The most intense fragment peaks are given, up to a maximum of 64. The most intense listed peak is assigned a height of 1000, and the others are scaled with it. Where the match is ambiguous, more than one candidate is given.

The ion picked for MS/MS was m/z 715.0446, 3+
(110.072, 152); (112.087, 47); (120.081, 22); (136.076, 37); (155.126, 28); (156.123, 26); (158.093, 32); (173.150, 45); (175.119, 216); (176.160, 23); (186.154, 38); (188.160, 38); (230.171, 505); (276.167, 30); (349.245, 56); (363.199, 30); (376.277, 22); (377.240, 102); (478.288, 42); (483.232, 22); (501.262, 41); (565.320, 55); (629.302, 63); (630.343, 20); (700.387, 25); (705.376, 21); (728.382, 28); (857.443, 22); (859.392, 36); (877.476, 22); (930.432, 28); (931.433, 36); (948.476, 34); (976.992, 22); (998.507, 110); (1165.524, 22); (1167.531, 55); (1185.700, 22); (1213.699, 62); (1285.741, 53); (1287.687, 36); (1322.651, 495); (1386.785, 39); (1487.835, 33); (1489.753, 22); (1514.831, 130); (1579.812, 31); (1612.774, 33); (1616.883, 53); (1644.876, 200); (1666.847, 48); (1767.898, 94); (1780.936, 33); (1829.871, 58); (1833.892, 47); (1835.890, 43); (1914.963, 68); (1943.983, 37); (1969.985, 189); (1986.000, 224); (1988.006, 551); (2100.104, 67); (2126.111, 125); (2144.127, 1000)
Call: (tmt)-FTSYQK(tmt)ATEEHSTR
Posterior probability: 99%
Precursor error: +0.4 ppm
Matched intensity: 30%
Bonds covered: 11 of 13
Protein match: Bcl-2-associated transcription factor 1 (BCLAF1, Q9NYF8)
Location: 632-645
Assigned peaks:
immonium H: 110.072
immonium R-NH3: 112.087
immonium F: 120.081
immonium Y: 136.076
y1-NH3: 158.093
y1: 175.119
intact tag: 230.171
y2: 276.167
a1: 349.245
y3: 363.199
b1: 377.240
b2: 478.288
y4-NH3: 483.232
b3: 565.320
y5: 629.302
a4: 700.387
b4: 728.382
y7: 859.392
y8: 930.432
a6: 1185.700
b6: 1213.699
y9: 1287.687
b9: 1514.831
b11: 1780.936

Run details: The biological material was derived from Homo sapiens. Conditions of this sample: strain: iPSC line with NKX2-1 GFP and SFTPC tdTomato reporters; material: iPSC-derived alveolar epithelial type 2 cells; genotype: doxycycline-inducible KRAS G12D in AAVS1; extract: whole proteome; tmt mix: doxycycline vs vehicle. Proteins were cut into peptides with trypsin. Spectra from Q Exactive HF-X. Multiply charged fragments may be listed at their singly charged m/z, since the data were charge-deconvoluted.